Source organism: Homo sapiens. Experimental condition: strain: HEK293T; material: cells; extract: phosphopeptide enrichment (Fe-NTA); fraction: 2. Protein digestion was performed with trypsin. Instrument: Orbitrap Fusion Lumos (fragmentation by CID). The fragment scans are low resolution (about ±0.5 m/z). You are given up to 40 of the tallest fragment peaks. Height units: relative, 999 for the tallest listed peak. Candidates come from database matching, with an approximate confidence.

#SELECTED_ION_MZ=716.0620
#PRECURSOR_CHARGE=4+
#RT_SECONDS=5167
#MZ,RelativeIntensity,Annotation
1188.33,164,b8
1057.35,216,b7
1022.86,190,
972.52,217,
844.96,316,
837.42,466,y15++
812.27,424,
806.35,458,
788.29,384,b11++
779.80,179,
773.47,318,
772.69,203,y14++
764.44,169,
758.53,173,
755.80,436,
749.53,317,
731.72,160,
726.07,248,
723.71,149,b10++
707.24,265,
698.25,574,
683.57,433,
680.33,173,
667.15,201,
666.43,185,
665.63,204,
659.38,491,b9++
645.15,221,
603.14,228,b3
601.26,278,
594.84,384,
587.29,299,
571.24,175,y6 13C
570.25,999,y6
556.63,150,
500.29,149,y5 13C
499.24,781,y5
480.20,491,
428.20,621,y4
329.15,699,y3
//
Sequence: (tmt)-IMEET(ph)SGMEEEEEEESIAAVPGR
Estimated probability: 0.50
Other candidates: (tmt)-IMEETS(ph)GMEEEEEEESIAAVPGR 0.40
Positional isomers that this scan does not fully resolve.
Protein match: Bromodomain adjacent to zinc finger domain protein 2A (BAZ2A, Q9UIF9)
Protein's organism: Homo sapiens
Precursor neutral mass: 2860.219 Da